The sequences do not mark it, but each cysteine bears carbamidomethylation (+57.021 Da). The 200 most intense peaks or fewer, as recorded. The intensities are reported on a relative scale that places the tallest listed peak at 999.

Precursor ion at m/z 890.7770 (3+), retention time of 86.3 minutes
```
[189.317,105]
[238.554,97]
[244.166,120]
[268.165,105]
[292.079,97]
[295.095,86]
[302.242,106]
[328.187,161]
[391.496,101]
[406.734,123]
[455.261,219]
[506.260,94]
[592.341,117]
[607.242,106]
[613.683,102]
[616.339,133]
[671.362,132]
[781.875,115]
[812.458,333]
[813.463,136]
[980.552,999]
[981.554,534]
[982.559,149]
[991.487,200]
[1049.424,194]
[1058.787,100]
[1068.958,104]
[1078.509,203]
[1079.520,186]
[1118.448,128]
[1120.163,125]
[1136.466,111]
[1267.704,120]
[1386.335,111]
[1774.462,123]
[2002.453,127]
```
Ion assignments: y5 at 616.34 | y7 +PV at 812.46 | y7 2+ at 406.73 | y9 +PA at 980.55 | y12 +SSL at 1267.70 | b10 at 1049.42 | b11 +S at 1136.47 | b11-H2O at 1118.45 | internal PVA at 268.17 | internal VVQQ at 455.26 | internal PAPVVQ at 592.34 | y7 isotope at 813.46 | y9 isotope at 981.55 | y9 2nd isotope at 982.56
Match: SESETEDTAVSPVASSLPAPVVQQNK (confidence 60%)

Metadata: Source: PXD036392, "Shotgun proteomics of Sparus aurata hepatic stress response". The sample under study is from Sparus aurata. The sample: material: liver; trial: hypoxia; time: 48 h. Proteins were proteolysed with trypsin. Spectra from Q Exactive.